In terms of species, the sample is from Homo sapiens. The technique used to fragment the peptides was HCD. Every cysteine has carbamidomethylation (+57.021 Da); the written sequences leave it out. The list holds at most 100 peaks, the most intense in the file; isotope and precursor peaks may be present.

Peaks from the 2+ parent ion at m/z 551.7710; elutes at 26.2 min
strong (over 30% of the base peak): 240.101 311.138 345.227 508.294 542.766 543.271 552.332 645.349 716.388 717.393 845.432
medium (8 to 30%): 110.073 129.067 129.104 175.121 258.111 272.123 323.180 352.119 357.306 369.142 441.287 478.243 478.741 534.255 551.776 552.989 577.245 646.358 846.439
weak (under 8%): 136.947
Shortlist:
1. EQEAHYAVR 99%
Modifications: none
Monoisotopic mass: 1101.5203 Da
Precursor mass error: +6.5 ppm
Cleavages seen: 6 of 8
Interpreted peaks: 175.121: y1, 345.227: y3, 508.294: y4, 645.349: y5, 323.180: y5 2+, 716.388: y6, 845.432: y7, 258.111: b2, 478.243: y8-H2O 2+, 478.741: y8-NH3 2+, 240.101: b2-H2O, 369.142: b3-H2O, 577.245: b5-H2O, 542.766: precursor-H2O 2+, 551.776: precursor 2+, 110.073: imm. H, 543.271: precursor-H2O 2+ 13C, 717.393: y6 13C, 846.439: y7 13C